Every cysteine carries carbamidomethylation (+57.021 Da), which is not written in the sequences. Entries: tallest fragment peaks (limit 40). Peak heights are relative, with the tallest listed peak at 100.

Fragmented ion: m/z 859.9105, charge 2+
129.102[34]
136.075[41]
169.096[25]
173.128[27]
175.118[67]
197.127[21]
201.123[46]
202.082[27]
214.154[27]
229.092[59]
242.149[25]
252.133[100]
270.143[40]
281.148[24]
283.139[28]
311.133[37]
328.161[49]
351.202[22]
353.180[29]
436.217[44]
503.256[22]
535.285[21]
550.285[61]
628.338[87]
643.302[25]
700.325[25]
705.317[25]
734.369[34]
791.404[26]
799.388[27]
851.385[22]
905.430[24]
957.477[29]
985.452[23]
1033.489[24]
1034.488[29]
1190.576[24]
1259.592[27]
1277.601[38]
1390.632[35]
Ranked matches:
* VSAENAAGVGEPSPATVY, fairly high, 90%
Mods: none; Share of listed intensity explained: 32%; Backbone bonds with an ion: 6 of 17; Source protein: Titin (Ttn, A2ASS6); Residues: 25682-25699; Taxon: Mus musculus; Peptide ends: one end was not made by the enzyme
Matched peaks: internal PAT-H2O at 252.133 | y5 at 550.285 | immonium Y at 136.075 | internal PAT at 270.143 | y7 at 734.369 | internal PSPA at 353.180 | b9 at 799.388 | b7 at 643.302 | b2-H2O at 169.096 | b8 at 700.325 | y2 at 281.148 | b11 at 985.452

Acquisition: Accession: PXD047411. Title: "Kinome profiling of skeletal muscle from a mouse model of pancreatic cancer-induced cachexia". The sample was taken from Mus musculus. Sample conditions: strain: C57BL/6J; material: quadriceps muscle; extract: multiplexed kinase inhibitor bead enrichment. Peptides were produced with trypsin as the protease. The peptide ions were fragmented by HCD; the mass spectrometer was Q Exactive HF.